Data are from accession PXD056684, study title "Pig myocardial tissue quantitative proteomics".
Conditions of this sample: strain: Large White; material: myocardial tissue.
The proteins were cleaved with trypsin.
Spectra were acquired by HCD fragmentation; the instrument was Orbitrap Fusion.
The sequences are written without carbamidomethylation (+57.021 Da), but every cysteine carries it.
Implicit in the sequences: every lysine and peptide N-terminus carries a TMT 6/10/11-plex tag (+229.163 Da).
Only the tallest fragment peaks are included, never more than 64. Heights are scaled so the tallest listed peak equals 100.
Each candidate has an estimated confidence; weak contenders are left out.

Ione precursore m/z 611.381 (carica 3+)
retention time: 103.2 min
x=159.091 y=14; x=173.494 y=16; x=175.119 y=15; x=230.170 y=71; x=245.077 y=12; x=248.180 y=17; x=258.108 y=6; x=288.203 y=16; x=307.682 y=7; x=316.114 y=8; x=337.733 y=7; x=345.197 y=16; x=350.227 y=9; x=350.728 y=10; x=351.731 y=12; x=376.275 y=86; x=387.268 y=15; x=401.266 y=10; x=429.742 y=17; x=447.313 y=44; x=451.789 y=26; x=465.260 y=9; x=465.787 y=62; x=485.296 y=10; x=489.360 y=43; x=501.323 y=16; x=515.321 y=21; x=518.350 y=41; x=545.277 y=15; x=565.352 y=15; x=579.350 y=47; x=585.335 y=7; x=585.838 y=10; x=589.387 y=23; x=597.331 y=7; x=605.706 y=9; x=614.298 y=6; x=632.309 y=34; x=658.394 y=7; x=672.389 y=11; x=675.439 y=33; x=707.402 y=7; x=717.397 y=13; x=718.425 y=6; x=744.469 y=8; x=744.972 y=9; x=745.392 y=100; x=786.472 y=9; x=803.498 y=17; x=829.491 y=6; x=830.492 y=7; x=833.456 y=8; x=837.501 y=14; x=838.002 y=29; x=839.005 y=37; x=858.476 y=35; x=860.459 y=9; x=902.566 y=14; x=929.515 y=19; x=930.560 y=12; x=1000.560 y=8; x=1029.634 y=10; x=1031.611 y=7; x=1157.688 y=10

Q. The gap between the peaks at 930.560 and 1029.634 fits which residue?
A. The residue matching the gap of 99.074 is valine (V), residue mass 99.068.

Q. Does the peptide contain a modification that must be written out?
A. No reportable modification.

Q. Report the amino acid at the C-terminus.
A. K, that is, lysine.

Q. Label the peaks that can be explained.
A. 159.091 -> immonium W | 230.170 -> tag ion | 345.197 -> b1+ | 351.731 -> b2++ | 376.275 -> y1+ | 401.266 -> b3++ | 451.789 -> y5++ | 465.787 -> b4++ | 489.360 -> y2+ | 515.321 -> b5++ | 579.350 -> b6++ | 605.706 -> precursor-NH3+++ | 672.389 -> b7++ | 675.439 -> y3+ | 744.469 -> y8++ | 744.972 -> y8++ 13C | 786.472 -> y4-NH3+ | 803.498 -> y4+ | 902.566 -> y5+ | 930.560 -> b4+ | 1029.634 -> b5+ | 1031.611 -> y6+ | 1157.688 -> b6+

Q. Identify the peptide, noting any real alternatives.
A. DKVEVQWLK
Probability correct: 99%
Likely co-fragmented peptide: AEDSLLAADEAAAK, 3+, precursor 611.67. Ions: 447.313 -> y2+ | 518.350 -> y3+ | 545.277 -> b3+ | 589.387 -> y4+ | 632.309 -> b4+ | 718.425 -> y5+ | 745.392 -> b5+ | 833.456 -> y6+ | 858.476 -> b6+ | 929.515 -> b7+